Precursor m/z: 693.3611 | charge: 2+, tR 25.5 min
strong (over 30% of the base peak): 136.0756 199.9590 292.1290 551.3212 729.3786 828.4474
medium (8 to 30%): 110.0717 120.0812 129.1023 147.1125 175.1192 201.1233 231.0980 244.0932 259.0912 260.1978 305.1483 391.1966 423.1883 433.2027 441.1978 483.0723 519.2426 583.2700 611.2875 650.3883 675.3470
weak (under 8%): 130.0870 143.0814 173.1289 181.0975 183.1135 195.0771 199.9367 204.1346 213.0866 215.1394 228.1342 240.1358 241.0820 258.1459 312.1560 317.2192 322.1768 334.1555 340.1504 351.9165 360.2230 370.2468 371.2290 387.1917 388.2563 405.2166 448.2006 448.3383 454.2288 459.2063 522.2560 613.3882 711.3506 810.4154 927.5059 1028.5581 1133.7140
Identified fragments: 147.1125 y1; 519.2426 y4; 729.3786 y6; 828.4474 y7; 927.5059 y8; 1028.5581 y9; 259.0912 b2; 459.2063 b4; 129.1023 y1-H2O; 130.0870 y1-NH3; 258.1459 y2-H2O; 387.1917 y3-NH3; 241.0820 b2-H2O; 340.1504 b3-H2O; 441.1978 b4-H2O; 231.0980 a2; 454.2288 PIDQ internal; 583.2700 PIDQE internal
Putative IDs:
  EEVTVVPIDQEK | 99%
Chemical formula: C60H100N14O23
Monoisotopic mass: 1384.7086 Da
Matched intensity: 37%
Backbone bonds with an ion: 7 of 11
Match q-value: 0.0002
From protein: Titin (LOC551259, A0A7M7ML53)
Protein positions: 12229-12240
Taxon: Apis mellifera
Stretches of unproven order: P7-I8, D9-E11

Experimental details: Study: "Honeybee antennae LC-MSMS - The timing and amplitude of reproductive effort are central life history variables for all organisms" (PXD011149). The sample was taken from Apis mellifera. The proteins underwent trypsin digestion. Spectra were acquired on Q Exactive.